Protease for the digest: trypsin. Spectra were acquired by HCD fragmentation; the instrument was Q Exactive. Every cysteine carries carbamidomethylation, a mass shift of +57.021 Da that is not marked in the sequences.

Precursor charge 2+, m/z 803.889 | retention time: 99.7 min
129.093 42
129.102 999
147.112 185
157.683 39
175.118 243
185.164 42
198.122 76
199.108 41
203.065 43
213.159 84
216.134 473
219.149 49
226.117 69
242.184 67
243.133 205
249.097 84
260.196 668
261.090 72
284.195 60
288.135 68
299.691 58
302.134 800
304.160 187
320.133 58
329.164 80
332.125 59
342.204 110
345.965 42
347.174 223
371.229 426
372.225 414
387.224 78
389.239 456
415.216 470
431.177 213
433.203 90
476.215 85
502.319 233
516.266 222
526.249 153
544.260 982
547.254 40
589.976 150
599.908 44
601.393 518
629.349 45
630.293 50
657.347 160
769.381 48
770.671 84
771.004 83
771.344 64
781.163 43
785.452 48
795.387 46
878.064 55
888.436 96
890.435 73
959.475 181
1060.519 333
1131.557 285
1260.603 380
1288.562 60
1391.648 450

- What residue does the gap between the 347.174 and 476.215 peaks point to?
  The spacing of 129.041 matches glutamate (E), whose residue mass is 129.043.

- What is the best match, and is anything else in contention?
  SKMEATANELVEER (prob. 0.99)

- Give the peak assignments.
  175.118	y1
304.160	y2
433.203	y3
888.436	y7
959.475	y8
1060.519	y9
1131.557	y10
1260.603	y11
1391.648	y12
216.134	b2
347.174	b3
476.215	b4
547.254	b5
198.122	b2-H2O
199.108	b2-NH3
329.164	b3-H2O
630.293	b6-H2O
302.134	internal EAT
332.125	internal MEA
342.204	internal ELV

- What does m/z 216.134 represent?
  The peak at m/z 216.134 comes from b2, that is, the first 2 residues (SK), charge 1+.

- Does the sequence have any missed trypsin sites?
  Count: 1. Location: after K2.

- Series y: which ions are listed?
  y1, y2, y3, y7, y8, y9, y10, y11 and y12.

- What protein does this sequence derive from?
  Malate dehydrogenase (TRIADDRAFT_63987, B3S0L5, Trichoplax adhaerens), residues 362 to 375.